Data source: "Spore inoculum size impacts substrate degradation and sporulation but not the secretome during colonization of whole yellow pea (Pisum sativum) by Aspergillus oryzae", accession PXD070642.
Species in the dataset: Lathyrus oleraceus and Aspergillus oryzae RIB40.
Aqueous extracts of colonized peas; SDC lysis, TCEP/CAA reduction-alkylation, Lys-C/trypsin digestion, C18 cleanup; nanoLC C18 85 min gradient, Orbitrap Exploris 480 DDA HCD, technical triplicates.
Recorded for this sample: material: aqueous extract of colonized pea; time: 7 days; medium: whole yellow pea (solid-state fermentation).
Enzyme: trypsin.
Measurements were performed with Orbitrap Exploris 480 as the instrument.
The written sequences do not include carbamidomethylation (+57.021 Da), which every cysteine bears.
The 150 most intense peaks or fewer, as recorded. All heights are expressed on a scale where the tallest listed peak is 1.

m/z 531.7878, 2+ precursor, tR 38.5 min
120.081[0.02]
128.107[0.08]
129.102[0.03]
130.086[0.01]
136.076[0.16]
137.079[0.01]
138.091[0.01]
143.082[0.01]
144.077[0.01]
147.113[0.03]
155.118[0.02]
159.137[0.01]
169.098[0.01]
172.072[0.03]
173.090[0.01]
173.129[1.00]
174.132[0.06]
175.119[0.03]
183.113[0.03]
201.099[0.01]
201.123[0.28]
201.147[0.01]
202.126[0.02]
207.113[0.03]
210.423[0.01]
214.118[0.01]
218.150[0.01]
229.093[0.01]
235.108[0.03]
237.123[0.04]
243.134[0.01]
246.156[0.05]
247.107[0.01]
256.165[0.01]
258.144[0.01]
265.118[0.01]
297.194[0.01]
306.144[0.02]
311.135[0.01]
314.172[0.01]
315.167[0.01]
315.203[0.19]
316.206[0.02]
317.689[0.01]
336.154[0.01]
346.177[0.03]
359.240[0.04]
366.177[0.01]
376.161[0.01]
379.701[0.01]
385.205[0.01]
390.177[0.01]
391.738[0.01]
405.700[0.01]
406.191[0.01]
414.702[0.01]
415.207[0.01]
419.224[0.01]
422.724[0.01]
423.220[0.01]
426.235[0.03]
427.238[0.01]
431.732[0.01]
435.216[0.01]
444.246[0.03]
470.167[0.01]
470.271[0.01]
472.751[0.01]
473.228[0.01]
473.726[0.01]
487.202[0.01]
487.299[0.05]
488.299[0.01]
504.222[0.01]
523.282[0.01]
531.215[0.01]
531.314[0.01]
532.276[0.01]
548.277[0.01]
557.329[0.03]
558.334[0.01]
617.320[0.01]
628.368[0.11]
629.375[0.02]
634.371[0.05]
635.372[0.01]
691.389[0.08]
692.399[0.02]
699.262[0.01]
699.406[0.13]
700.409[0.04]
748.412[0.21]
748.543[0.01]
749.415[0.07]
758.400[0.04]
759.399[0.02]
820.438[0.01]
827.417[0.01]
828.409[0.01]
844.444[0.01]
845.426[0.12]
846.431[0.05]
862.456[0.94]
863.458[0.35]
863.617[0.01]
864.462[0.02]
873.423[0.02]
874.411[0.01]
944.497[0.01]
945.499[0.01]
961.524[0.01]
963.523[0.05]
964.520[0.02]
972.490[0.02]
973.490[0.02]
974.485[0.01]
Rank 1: TVNGGFQIAR - secure
Elemental formula: C46H75N15O14
Bonds covered: 9 of 9
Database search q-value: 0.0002
Protein: DNA, SC023 (AO090023000905, Q2UGB5)
Precursor neutral mass: 1061.561 Da
Residues whose order the peaks leave open: none
Annotated peaks:
a2+: 173.129
y8+: 862.456
y8+ isotope: 863.458
b2+: 201.123
y7+: 748.412
y8-NH3+: 845.426
y6+: 691.389
y7+ isotope: 749.415
a2+ isotope: 174.132
y4+: 487.299
y5+: 634.371
y2+: 246.156
y8-NH3+ isotope: 846.431
y3+: 359.240
int NG: 172.072
y1+: 175.119
b2-H2O+: 183.113
y8+ 2nd isotope: 864.462
y6+ isotope: 692.399
F immonium: 120.081
b2+ isotope: 202.126
int NGG: 229.093
y5+ isotope: 635.372
y4-NH3+: 470.271
int VN: 214.118
y4+ isotope: 488.299
b3+: 315.167
y8++: 431.732
y9-NH3+ isotope: 945.499
y9-NH3+: 944.497
y9+: 961.524
int NG-CO: 144.077
int GGFQ: 390.177
int NGGF: 376.161
y5++: 317.689
precursor-NH3++: 523.282
y8-NH3++: 423.220
y9-NH3++: 472.751